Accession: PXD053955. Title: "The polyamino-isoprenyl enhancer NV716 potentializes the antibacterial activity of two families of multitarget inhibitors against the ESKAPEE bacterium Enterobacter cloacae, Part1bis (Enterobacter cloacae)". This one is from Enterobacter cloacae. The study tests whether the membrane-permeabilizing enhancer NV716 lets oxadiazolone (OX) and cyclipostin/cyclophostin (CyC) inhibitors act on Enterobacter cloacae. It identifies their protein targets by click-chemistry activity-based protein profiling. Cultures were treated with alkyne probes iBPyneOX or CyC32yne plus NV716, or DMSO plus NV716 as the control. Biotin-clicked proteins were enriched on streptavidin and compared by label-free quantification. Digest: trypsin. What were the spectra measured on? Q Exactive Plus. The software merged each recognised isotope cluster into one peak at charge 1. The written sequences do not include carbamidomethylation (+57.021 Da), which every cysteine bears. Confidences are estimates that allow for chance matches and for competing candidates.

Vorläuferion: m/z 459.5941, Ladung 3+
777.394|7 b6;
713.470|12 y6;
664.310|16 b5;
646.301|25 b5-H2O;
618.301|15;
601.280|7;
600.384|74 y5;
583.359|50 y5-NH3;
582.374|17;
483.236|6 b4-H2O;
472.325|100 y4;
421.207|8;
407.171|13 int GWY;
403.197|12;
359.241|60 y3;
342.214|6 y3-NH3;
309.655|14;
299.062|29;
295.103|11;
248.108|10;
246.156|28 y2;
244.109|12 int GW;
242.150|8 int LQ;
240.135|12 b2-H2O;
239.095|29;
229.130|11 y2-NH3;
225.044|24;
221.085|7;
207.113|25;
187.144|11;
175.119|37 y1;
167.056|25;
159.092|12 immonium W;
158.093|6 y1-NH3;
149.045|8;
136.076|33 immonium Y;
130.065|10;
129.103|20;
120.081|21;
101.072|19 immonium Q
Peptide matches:
1. EKGWYLQLLAR - 99%
Modifications: none
Calculated mass: 1375.7612 Da
Matched intensity: 65%
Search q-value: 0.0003
Source protein: DEAD/DEAH box helicase family protein (HWQ14_10605, A0A7H8UE78)
Location: 594-604
Observed mass: 1375.760 Da
Order not fixed by the main ion series: E1-Y5